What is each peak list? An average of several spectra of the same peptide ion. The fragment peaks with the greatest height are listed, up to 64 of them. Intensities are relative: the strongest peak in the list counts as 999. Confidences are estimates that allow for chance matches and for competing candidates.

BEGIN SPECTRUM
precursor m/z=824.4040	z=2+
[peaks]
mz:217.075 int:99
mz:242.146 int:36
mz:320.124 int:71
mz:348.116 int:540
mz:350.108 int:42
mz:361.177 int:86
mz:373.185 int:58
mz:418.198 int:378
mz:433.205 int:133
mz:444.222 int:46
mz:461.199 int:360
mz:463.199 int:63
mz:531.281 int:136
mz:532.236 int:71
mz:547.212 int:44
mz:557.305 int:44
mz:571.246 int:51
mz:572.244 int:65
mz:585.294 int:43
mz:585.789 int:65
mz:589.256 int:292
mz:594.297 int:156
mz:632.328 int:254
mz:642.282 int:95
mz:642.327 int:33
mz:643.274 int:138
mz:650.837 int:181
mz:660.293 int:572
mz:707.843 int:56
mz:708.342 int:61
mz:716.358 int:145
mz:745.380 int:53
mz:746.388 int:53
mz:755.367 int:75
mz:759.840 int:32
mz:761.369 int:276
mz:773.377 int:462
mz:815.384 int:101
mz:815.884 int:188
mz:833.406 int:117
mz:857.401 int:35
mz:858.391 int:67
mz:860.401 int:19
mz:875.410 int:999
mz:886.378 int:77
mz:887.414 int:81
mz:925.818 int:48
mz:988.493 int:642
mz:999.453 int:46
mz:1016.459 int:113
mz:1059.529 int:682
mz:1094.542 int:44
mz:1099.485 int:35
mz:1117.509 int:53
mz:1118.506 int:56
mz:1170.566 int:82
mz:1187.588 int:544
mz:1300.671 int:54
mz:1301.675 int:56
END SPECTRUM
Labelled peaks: 875.410 y8, 1059.529 y10, 988.493 y9, 660.293 b6, 1187.588 y11, 348.116 b3, 773.377 b7, 418.198 y4, 461.199 b4, 589.256 b5, 761.369 y7, 632.328 y6, 815.884 p-17(2+), 650.837 y12(2+), 594.297 y11(2+), 716.358 y13(2+), 531.281 y5, 433.205 a4, 1016.459 b9, 815.384 p-18(2+), 642.282 b6-18, 361.177 y3, 1170.566 y11-17, 887.414 b8, 755.367 b7-18, 320.124 a3, 858.391 y8-17, 585.789 y11-17(2+), 708.342 y13-17(2+) 13C, 373.185 internal-MIQ, 1118.506 b10 13C, 1301.675 y12 13C, 707.843 y13-17(2+), 1300.671 y12, 1117.509 b10, 745.380 a7, 571.246 b5-18, 444.222 internal-MIQA, 585.294 y11-18(2+), 242.146 internal-IQ, 857.401 y8-18, 1099.485 b10-18, 642.327 y12-17(2+)
Top hit: SEMIQAINETIGGER
Assignment confidence: 0.99
Next best: n/a

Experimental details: Sample origin: Zea mays. Fragmentation method: CID.